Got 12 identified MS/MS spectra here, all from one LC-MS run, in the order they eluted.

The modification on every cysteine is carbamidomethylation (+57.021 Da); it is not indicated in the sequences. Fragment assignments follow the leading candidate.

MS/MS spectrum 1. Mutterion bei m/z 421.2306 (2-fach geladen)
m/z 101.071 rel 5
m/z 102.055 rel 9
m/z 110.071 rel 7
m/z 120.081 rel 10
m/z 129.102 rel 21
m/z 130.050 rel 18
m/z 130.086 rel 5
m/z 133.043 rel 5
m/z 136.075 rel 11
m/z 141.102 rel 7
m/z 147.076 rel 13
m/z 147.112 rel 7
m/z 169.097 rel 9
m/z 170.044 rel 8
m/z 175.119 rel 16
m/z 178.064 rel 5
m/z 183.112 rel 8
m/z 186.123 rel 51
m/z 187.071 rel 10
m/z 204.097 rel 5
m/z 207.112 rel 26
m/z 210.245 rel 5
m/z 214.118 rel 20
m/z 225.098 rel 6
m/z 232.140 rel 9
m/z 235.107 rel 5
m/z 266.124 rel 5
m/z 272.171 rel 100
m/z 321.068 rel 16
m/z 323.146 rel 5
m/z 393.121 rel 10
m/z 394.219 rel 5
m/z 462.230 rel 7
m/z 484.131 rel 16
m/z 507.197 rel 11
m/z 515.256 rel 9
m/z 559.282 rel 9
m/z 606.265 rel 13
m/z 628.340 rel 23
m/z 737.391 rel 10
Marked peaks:
272.171: y2
186.123: a2
628.340: y5
214.118: b2
175.119: y1
515.256: y4
101.071: Imm-Q
Call: NVIQDPR
Assignment confidence: near certain, 98%
Other contenders: n/a
Precursor mass error: +1.5 ppm | Share of listed intensity explained: 42% | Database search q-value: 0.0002 | Observed mass: 840.447 Da | Order not shown by the fragments: N1-V2, Q4-D5

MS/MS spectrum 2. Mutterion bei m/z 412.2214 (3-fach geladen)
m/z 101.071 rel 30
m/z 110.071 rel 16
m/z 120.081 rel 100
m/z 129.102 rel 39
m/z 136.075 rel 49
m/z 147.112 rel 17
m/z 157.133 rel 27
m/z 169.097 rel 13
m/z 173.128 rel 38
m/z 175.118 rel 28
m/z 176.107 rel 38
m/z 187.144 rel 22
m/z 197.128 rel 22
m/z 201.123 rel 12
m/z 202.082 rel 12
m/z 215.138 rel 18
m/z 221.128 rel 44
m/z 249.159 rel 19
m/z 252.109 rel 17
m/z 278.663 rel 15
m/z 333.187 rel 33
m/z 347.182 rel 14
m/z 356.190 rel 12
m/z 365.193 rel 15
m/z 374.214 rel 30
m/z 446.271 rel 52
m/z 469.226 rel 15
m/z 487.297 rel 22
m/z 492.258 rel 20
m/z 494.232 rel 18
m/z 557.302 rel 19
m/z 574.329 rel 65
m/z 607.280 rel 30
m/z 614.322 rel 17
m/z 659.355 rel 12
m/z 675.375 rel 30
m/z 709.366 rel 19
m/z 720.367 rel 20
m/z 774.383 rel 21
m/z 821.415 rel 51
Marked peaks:
821.415: y7
129.102: y1-H2O
607.280: y5
492.258: y4
720.367: y6
147.112: y1
Call: VNSITLDGCKK
Assignment confidence: very likely, 90%
Other contenders: n/a
Precursor mass error: +3.0 ppm | Share of listed intensity explained: 16% | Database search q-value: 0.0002 | Observed mass: 1233.642 Da | Order not shown by the fragments: V1-I4, G8-K10
Looks chimeric with: HNLEQQIQAR, 3+, precursor 412.89. Ions: y1 175.118, b2 252.109, b3 365.193, y3 374.214, y4 487.297, b4 494.232

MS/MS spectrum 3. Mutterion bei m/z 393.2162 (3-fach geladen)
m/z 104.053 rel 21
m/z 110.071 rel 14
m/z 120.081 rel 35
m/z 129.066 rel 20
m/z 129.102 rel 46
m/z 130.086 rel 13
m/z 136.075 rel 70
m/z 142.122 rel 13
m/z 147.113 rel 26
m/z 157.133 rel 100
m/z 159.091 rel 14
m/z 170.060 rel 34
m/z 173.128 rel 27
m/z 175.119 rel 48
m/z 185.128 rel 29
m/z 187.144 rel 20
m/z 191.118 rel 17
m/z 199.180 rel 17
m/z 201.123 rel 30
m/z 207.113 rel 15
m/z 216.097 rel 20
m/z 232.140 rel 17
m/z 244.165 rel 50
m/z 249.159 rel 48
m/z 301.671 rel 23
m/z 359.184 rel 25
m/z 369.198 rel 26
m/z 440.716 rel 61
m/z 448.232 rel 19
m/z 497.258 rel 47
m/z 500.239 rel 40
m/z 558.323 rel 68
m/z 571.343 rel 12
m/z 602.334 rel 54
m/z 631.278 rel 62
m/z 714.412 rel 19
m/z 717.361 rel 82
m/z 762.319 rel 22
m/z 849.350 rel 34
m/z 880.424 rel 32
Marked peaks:
157.133: a2
717.361: y6
136.075: Imm-Y
440.716: y7++
602.334: y5
175.119: y1
497.258: y8++
880.424: y7
185.128: b2
359.184: y6++
301.671: y5++
Call: ALLYDGQKNR
Assignment confidence: near certain, 99%
Other contenders: n/a
Precursor mass error: +1.4 ppm | Share of listed intensity explained: 42% | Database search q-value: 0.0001 | Observed mass: 1176.627 Da | Order not shown by the fragments: A1-L2, G6-N9

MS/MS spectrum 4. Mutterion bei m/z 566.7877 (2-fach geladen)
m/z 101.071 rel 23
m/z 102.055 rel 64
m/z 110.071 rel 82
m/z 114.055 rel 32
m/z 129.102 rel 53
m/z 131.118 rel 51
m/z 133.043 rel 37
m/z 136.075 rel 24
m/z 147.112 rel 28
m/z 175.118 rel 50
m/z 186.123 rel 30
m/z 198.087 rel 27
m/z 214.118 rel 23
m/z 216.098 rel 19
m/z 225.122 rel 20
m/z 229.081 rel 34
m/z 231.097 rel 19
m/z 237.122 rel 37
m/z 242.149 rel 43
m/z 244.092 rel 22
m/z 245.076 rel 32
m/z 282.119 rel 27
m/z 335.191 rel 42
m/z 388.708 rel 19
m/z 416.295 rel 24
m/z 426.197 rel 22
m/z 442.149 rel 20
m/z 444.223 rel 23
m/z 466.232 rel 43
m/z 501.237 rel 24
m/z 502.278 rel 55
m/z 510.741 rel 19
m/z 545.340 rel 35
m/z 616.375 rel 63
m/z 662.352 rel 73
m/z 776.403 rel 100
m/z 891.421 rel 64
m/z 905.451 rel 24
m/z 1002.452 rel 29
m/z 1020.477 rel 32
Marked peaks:
776.403: y6
662.352: y5
891.421: y7
102.055: Imm-E
175.118: y1
242.149: b2
1002.452: y8-NH3
501.237: y8-H2O++
101.071: Imm-Q
225.122: b2-NH3
388.708: y6++
Call: LQDNETTRR
Assignment confidence: very likely, 95%
Other contenders: n/a
Precursor mass error: -2.1 ppm | Share of listed intensity explained: 34% | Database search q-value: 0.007 | Observed mass: 1131.561 Da | Order not shown by the fragments: L1-Q2, E5-R8

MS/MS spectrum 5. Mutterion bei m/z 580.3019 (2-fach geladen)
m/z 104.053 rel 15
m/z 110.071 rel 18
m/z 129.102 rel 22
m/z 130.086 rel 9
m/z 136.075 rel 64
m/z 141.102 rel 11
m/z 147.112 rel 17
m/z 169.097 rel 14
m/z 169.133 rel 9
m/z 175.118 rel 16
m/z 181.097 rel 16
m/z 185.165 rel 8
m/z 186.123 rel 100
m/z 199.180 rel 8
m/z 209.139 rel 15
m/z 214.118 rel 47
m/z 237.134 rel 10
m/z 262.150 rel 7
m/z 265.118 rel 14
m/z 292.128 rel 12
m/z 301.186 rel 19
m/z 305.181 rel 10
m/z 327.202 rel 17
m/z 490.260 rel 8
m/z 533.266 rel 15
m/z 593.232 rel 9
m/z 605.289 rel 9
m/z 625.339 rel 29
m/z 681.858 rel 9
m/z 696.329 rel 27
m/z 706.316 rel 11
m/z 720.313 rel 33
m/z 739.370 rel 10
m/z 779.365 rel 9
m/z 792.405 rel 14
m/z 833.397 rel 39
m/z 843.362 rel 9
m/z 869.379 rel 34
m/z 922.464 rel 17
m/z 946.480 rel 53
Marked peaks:
186.123: a2
946.480: y9
214.118: b2
833.397: y8
720.313: y7
129.102: y1-H2O
147.112: y1
327.202: b3
305.181: y3
605.289: y6
130.086: y1-NH3
490.260: y5
Call: NVLIDDNASAK
Assignment confidence: near certain, 99%
Other contenders: n/a
Precursor mass error: +1.0 ppm | Share of listed intensity explained: 45% | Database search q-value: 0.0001 | Observed mass: 1158.589 Da | Order not shown by the fragments: N1-V2, N7-A8, S9-A10

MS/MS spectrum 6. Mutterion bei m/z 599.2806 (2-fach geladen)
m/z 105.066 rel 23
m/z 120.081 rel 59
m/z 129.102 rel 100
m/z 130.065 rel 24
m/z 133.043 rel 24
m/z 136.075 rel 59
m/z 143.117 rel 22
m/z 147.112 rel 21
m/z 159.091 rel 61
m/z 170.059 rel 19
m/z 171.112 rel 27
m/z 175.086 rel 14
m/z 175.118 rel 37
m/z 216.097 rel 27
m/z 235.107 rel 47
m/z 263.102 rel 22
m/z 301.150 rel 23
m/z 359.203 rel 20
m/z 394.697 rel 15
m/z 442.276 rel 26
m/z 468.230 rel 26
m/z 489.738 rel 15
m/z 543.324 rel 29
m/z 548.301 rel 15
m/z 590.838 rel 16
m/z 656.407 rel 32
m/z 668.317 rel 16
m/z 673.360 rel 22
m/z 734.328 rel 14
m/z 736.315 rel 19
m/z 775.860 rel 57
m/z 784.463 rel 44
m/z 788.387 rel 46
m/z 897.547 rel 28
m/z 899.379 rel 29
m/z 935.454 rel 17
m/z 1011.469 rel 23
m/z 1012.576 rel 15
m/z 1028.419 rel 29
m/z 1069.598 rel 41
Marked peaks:
129.102: y1-H2O
159.091: Imm-W
136.075: Imm-Y
1011.469: y11
147.112: y1
548.301: y6
Call: WGGGYEGGSISK
Assignment confidence: very likely, 90%
Other contenders: n/a
Precursor mass error: +0.4 ppm | Share of listed intensity explained: 23% | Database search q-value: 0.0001 | Observed mass: 1196.547 Da | Order not shown by the fragments: G2-E6, G7-S11

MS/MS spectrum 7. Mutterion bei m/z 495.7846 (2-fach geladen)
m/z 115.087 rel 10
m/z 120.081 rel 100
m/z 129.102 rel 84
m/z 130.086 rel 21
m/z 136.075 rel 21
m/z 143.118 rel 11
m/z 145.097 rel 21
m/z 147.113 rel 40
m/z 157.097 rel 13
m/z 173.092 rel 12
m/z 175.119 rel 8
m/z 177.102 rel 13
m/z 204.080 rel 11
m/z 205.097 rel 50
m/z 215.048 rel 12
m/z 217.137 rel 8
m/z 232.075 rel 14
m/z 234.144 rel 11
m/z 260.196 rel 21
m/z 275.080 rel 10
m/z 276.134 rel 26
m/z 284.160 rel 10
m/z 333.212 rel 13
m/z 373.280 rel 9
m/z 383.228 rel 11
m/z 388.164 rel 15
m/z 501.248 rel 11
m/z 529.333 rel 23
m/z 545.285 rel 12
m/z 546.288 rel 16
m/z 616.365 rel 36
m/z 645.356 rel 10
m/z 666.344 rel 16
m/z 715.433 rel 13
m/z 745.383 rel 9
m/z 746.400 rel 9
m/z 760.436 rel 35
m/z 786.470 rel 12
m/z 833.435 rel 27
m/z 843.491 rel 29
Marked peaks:
120.081: Imm-F
129.102: y1-H2O
205.097: b2
147.113: y1
616.365: y6
843.491: y9
276.134: b3
529.333: y5
130.086: y1-NH3
177.102: a2
333.212: y3
715.433: y7
786.470: y8
383.228: int(VSPV)
234.144: y2
284.160: int(VSP)
Call: FGAVSPVVSK
Assignment confidence: near certain, 99%
Other contenders: n/a
Precursor mass error: +0.1 ppm | Share of listed intensity explained: 59% | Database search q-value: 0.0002 | Observed mass: 989.555 Da | Order not shown by the fragments: P6-V7

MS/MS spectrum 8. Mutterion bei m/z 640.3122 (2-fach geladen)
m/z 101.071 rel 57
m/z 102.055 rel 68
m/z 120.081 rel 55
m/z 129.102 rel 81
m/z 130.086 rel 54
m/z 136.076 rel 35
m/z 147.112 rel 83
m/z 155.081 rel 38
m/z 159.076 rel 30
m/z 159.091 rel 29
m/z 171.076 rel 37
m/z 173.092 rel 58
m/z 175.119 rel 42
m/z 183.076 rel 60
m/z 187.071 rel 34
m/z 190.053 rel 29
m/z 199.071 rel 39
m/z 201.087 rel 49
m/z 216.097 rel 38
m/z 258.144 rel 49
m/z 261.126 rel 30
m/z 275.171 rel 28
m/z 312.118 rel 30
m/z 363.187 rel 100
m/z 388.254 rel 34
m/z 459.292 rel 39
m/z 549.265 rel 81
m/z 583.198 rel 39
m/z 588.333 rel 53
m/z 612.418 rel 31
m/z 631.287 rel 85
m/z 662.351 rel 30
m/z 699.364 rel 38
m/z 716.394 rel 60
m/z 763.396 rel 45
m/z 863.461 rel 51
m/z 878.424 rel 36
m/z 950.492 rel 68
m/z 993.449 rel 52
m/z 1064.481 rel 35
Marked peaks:
147.112: y1
129.102: y1-H2O
950.492: y8
102.055: a1
183.076: b2-H2O
716.394: y6
173.092: a2
101.071: Imm-Q
120.081: Imm-F
130.086: y1-NH3
588.333: y5
863.461: y7
201.087: b2
258.144: y2-NH3
459.292: y4
699.364: y6-NH3
388.254: y3
312.118: b3-H2O
275.171: y2
Call: EAESFQEALQK
Assignment confidence: near certain, 99%
Other contenders: n/a
Precursor mass error: +0.5 ppm | Share of listed intensity explained: 53% | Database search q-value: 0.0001 | Observed mass: 1278.610 Da | Order not shown by the fragments: E1-A2

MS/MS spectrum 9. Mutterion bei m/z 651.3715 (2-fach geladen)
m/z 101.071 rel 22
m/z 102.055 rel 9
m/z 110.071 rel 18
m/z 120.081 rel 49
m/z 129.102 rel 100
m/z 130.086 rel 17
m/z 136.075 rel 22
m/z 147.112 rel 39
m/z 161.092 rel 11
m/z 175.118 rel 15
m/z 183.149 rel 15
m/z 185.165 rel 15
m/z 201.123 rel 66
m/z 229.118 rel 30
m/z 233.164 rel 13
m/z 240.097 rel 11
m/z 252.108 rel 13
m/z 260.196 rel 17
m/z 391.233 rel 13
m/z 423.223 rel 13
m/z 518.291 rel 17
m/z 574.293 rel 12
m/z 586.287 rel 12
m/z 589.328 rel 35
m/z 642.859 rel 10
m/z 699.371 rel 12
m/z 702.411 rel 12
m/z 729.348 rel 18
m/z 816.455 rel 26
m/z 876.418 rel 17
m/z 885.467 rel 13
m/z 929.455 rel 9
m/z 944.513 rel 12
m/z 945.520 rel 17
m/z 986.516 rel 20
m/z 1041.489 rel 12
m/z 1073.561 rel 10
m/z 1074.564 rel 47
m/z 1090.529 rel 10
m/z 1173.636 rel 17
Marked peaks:
129.102: y1-H2O
1074.564: y9
147.112: y1
101.071: Imm-Q
260.196: y2
1173.636: y10
130.086: y1-NH3
945.520: y8
642.859: prec-NH3++
102.055: Imm-E
929.455: b8
Call: KVEEDIQSILK
Assignment confidence: near certain, 99%
Other contenders: n/a
Precursor mass error: +3.5 ppm | Share of listed intensity explained: 36% | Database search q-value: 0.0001 | Observed mass: 1300.728 Da | Order not shown by the fragments: E4-S8

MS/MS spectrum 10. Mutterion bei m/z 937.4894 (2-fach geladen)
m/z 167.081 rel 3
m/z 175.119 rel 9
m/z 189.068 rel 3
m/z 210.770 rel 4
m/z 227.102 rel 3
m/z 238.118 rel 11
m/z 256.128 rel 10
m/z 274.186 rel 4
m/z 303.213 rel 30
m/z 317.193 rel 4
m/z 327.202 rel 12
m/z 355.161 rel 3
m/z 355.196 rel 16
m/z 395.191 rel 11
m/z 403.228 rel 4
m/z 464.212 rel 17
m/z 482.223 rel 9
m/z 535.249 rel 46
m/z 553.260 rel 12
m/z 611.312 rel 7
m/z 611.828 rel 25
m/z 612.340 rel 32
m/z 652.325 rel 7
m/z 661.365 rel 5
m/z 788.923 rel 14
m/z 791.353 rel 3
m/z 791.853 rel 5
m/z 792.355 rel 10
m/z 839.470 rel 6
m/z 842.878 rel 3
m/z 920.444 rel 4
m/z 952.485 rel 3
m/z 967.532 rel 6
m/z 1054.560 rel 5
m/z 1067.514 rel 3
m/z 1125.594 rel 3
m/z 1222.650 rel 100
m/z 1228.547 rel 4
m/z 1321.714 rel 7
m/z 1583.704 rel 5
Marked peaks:
1222.650: y13
535.249: b6-H2O
612.340: y5
303.213: y2
611.828: y13++
464.212: b5-H2O
355.196: int(VPSA)
788.923: y17++
553.260: b6
395.191: b4
238.118: int(PSA-H2O)
256.128: int(PSA)
175.119: y1
482.223: b5
652.325: b7
1321.714: y14
967.532: y10
839.470: y8
1054.560: y11
661.365: y14++
1125.594: y12
Call: (-17.03)-QSVPSAVPASGAGGLPPDKR
Assignment confidence: near certain, 99%
Other contenders: n/a
Precursor mass error: -2.7 ppm | Share of listed intensity explained: 81% | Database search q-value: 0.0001 | Observed mass: 1872.964 Da | Order not shown by the fragments: Q1-V3, G11-A12, G13-L15, P16-D18

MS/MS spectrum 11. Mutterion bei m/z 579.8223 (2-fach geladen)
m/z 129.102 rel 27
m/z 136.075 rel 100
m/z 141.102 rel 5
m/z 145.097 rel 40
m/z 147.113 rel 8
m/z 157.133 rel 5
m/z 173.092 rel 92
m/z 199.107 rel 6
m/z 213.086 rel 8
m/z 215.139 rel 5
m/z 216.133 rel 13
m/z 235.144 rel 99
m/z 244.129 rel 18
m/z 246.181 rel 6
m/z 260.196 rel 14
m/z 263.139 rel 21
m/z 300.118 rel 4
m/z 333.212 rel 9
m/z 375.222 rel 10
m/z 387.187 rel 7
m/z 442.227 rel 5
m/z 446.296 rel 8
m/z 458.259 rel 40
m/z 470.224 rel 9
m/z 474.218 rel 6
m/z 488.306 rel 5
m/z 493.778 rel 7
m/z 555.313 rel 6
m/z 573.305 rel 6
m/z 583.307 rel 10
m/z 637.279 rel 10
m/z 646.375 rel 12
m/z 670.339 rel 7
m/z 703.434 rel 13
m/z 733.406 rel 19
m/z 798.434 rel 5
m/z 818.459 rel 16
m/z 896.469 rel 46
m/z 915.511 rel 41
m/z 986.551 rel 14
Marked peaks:
173.092: b2
915.511: y9
458.259: y9++
145.097: a2
244.129: b3
818.459: y8
986.551: y10
216.133: a3
703.434: y7
583.307: int(PDSGLL)
333.212: y3
470.224: int(PDSGL)
213.086: int(PD)
446.296: y4
493.778: y10++
246.181: y2
300.118: int(PDS)
Call: TAAPDSGLLSKV
Assignment confidence: near certain, 99%
Other contenders: n/a
Precursor mass error: +0.7 ppm | Share of listed intensity explained: 45% | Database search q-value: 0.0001 | Observed mass: 1157.630 Da | Order not shown by the fragments: T1-A2, S6-L8, K11-V12

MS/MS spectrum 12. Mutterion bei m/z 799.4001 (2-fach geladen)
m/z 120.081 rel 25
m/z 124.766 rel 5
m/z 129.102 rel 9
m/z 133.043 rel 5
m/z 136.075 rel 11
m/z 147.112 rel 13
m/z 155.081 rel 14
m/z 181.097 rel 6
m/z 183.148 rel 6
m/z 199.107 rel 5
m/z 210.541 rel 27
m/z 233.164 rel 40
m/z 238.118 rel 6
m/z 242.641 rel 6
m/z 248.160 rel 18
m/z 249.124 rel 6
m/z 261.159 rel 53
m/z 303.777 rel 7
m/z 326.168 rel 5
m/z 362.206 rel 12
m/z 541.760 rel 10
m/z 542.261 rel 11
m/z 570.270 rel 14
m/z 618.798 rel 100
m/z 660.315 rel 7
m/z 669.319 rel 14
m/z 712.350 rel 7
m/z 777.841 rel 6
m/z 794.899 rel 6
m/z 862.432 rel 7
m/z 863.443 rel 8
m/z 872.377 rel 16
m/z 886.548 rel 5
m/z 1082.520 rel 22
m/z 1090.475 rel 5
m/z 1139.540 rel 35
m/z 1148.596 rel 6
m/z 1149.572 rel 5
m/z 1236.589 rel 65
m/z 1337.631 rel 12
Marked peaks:
618.798: y11++
1236.589: y11
261.159: b2
233.164: a2
1139.540: y10
120.081: Imm-F
1082.520: y9
248.160: y2
872.377: y7
570.270: y10++
669.319: y12++
155.081: int(PG)
147.112: y1
1337.631: y12
362.206: b3
542.261: y9++ isotope
541.760: y9++
129.102: y1-H2O
660.315: y12-H2O++
712.350: y6
249.124: int(FT)
181.097: int(TP-H2O)
133.043: Imm-C(cam)
199.107: int(TP)
Call: LFTPGPLCTSFETK
Assignment confidence: near certain, 99%
Other contenders: n/a
Precursor mass error: -0.1 ppm | Share of listed intensity explained: 81% | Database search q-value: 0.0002 | Observed mass: 1596.786 Da | Order not shown by the fragments: L1-F2, P6-L7, T9-E12

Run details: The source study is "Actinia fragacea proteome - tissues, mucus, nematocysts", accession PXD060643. The sample is from Actinia fragacea. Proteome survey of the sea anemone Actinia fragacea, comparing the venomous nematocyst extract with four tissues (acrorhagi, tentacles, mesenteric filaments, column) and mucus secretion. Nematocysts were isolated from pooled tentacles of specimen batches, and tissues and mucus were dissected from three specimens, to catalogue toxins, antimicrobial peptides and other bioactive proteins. Recorded for this sample: material: nematocysts; extract: SDT buffer protein extract, trypsin digest. The digesting enzyme was trypsin. Analysis was carried out on Q Exactive HF.